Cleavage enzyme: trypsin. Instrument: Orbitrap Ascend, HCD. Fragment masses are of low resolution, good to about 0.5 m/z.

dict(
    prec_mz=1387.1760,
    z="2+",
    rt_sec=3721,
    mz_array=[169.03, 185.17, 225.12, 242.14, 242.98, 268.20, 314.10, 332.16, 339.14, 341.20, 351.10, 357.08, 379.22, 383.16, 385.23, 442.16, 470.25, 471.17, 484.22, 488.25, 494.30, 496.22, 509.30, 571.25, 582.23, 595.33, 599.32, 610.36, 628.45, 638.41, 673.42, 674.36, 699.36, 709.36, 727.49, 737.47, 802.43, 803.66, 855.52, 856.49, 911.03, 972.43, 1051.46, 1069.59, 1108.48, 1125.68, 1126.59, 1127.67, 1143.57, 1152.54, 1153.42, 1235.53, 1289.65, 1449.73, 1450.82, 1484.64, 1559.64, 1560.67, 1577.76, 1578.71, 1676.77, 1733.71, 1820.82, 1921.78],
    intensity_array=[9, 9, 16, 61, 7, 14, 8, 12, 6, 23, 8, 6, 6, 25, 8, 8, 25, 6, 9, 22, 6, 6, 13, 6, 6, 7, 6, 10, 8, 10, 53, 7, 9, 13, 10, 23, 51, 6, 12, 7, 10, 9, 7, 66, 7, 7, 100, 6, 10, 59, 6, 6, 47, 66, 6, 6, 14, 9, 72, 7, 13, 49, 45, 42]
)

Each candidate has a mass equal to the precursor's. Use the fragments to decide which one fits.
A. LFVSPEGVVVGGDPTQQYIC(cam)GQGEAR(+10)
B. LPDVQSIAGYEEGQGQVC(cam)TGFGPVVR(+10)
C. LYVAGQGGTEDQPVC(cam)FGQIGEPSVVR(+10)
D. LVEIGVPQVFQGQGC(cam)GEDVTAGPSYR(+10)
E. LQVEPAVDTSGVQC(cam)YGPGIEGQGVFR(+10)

E; LQVEPAVDTSGVQC(cam)YGPGIEGQGVFR(+10). Matching the b and y ions to the spectrum gives 5 for A, 2 for B, 4 for C, 1 for D and 23 for E.

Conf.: very strong, 99%
Peak labels: 185.17: y1 | 225.12: b2-NH3 | 242.14: b2 | 314.10: y2-H2O | 332.16: y2 | 341.20: b3 | 442.16: a4 | 470.25: b4 | 488.25: y4 | 599.32: y5-NH3 | 610.36: a6 | 638.41: b6 | 673.42: y6 | 674.36: y6 isotope | 709.36: a7 | 737.47: b7 | 802.43: y7 | 911.03: y17(2+) | 972.43: y9 | 1051.46: y10-H2O | 1069.59: y10 | 1108.48: y11-H2O | 1126.59: y11 | 1127.67: y11 isotope | 1143.57: y22-H2O(2+) | 1152.54: y22(2+) | 1289.65: y12 | 1449.73: y13 | 1450.82: y13 isotope | 1484.64: b14 | 1559.64: y14-H2O | 1577.76: y14 | 1578.71: y14 isotope | 1676.77: y15 | 1733.71: y16 | 1820.82: y17 | 1921.78: y18